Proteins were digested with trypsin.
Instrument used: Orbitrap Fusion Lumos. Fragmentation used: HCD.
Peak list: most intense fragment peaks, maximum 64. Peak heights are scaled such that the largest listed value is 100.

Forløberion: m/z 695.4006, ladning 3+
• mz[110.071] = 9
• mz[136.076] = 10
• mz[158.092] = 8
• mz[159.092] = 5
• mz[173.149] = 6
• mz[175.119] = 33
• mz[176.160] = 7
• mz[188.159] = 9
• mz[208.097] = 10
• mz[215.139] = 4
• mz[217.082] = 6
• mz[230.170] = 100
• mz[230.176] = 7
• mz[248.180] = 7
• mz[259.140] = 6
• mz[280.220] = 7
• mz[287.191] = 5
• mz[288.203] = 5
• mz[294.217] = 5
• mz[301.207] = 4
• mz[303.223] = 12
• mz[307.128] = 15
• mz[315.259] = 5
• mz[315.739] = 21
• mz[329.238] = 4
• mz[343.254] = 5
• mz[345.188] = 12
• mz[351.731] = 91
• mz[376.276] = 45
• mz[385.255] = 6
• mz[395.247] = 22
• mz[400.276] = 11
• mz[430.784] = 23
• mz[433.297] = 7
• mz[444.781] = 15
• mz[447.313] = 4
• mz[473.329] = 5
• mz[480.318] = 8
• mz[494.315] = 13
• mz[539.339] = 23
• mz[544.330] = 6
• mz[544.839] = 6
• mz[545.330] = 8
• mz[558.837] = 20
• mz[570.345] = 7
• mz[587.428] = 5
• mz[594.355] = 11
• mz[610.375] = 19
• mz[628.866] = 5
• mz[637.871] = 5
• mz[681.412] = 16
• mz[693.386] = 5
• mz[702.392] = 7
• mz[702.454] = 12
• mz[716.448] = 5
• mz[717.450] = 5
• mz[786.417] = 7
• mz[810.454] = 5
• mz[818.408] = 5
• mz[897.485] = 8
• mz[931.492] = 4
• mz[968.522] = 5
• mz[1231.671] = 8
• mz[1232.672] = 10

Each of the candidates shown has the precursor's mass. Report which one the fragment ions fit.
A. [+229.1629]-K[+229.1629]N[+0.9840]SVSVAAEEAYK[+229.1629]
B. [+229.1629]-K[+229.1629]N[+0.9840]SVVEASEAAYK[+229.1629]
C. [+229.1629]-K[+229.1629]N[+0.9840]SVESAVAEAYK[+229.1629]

Answer: B

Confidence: confident, 99%
Peak identities: imm Y (136.076), int. SE (217.082), tag ion (230.170), b1^2 (294.217), b2^2 (351.731), y1 (376.276), b3^2 (395.247), b4^2 (444.781), b5^2 (494.315), y2 (539.339), b6^2 (558.837), b1 (587.428), b7^2 (594.355), y3 (610.375), b8-H2O^2 (628.866), b8^2 (637.871), y4 (681.412), b9-H2O^2 (693.386), b9^2 (702.392), b2 (702.454), y5 (810.454), y6 (897.485), y7 (968.522)